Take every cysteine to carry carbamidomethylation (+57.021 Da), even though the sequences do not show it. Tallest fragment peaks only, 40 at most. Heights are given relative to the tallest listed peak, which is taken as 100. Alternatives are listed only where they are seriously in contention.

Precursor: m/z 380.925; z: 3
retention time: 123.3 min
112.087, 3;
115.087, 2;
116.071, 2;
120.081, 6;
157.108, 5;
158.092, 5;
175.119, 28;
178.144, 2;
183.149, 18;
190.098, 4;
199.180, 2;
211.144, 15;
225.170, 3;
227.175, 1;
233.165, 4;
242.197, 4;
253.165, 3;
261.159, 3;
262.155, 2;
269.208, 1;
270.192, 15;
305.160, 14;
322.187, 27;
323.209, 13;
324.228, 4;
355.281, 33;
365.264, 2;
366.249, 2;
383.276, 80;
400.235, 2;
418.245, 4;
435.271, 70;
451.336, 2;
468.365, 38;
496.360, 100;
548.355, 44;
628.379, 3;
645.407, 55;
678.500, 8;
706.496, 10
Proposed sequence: RLILPLIFR, 0.99
Modifications: none
Elemental formula: C56H97N15O10
Explained intensity: 97%
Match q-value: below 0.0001
Order taken from the database: R1-L2
Labelled peaks: 112.087 [Imm-R-NH3]; 120.081 [Imm-F]; 157.108 [y1-H2O]; 158.092 [y1-NH3]; 175.119 [y1]; 183.149 [internal-LP-CO]; 199.180 [internal-LI-CO]; 211.144 [internal-LP]; 227.175 [internal-LI]; 233.165 [internal-IF-CO]; 242.197 [a2]; 253.165 [b2-NH3]; 261.159 [internal-IF]; 270.192 [b2]; 305.160 [y2-NH3]; 322.187 [y2]; 323.209 [y5++]; 324.228 [internal-ILP]; 355.281 [a3]; 365.264 [b3-H2O]; 366.249 [b3-NH3]; 383.276 [b3]; 418.245 [y3-NH3]; 435.271 [y3]; 468.365 [a4]; 496.360 [b4]; 548.355 [y4]; 628.379 [y5-NH3]; 645.407 [y5]; 678.500 [a6]; 706.496 [b6]

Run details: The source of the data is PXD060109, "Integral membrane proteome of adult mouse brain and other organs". Sample source (organism): Mus musculus. The sample: genotype: wild type; material: spleen; extract: integral membrane fraction (carbonate-extracted); time: adult. Protein digestion was performed with trypsin.